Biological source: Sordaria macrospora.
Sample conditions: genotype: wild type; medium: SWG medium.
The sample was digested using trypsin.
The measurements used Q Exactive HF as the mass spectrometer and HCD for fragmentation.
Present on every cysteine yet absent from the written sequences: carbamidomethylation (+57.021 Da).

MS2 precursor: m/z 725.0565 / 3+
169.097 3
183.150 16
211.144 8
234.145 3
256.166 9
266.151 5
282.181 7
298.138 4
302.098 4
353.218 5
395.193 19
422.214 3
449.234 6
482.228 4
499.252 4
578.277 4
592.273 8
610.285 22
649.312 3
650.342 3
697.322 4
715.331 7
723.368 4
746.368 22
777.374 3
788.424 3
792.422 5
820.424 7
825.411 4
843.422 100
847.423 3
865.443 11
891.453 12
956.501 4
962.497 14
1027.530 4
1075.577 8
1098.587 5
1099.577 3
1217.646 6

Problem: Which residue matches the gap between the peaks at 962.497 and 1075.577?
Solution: Gap of 113.080 observed, consistent with residue mass 113.084 for leucine or isoleucine (L/I).

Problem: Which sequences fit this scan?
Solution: AALPPAESQPIAALPPAESQSK
Estimated confidence: 99%

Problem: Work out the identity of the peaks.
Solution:
169.097  PA internal
183.150  LP-CO internal
211.144  LP internal
234.145  y2
256.166  b3
266.151  PPA internal
282.181  ALP internal
298.138  PAE internal
353.218  b4
395.193  PPAE internal
422.214  y8++
449.234  y4
578.277  y5
610.285  PPAESQ internal
649.312  y6
650.342  b7
746.368  y7
825.411  y8-H2O
843.422  y8
847.423  b9-H2O
865.443  b9
956.501  y9
962.497  b10
1027.530  y10
1075.577  b11
1098.587  y11
1217.646  b13

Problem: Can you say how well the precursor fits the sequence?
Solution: Using the theoretical m/z of 725.0548, one obtains an error of +2.3 ppm.

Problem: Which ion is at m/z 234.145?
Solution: m/z 234.145: y2, the last 2 residues (SK), charge 1+.